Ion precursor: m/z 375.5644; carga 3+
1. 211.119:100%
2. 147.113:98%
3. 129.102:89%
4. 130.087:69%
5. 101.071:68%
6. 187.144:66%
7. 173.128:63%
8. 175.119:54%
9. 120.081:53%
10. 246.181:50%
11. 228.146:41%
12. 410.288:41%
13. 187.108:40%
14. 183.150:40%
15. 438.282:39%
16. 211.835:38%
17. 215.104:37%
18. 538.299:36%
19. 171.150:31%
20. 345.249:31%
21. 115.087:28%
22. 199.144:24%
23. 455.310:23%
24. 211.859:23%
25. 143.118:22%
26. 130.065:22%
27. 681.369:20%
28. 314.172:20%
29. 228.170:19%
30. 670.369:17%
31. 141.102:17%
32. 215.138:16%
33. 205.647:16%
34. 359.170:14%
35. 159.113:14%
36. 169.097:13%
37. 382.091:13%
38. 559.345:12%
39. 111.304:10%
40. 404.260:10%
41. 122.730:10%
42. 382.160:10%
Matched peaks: y1 = 147.113 | y2 = 246.181 | y3 = 345.249 | y3^2 = 173.128 | y5 = 559.345 | b2 = 228.146 | b4 = 438.282 | b6 = 681.369 | y1-H2O = 129.102 | y1-NH3 = 130.087 | y2-H2O = 228.170 | b2-NH3 = 211.119 | a4 = 410.288 | internal DVV = 314.172 | Q immonium = 101.071
Best match: ARPLQDVVVK
Assignment confidence: 99%
PTMs: none
Molecular formula: C50H89N15O14
Monoisotopic mass: 1123.6713 Da
Intensity explained: 52%
Backbone bonds with an ion: 7 of 9
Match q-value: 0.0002
Protein match: Large ribosomal subunit assembly factor BipA (typA, Q0K9D1)
Location: 231-240
Species: Cupriavidus necator
Measured neutral mass: 1123.671 Da

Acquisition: Species of origin: Cupriavidus necator H16. Biotinylated promoter DNA on streptavidin magnetic beads pulled down proteins from French-press lysates. Eluates were separated by SDS-PAGE, then in-gel reduced, alkylated and trypsin-digested, and desalted on C18 StageTips. Analysis used a 50 cm C18 nanoLC column on a Q Exactive HF, DDA top10 HCD. Sample details: strain: Re2058/pCB113 (derived from H16); material: promoter pull-down eluate from crude protein extract; medium: mineral salts medium with canola oil and urea; treatment: promoter DNA pull-down. The proteins were cleaved with trypsin. Spectrometer: Q Exactive HF. These are deconvoluted peaks, so an ion of higher charge, the precursor included, can appear at its 1+ m/z.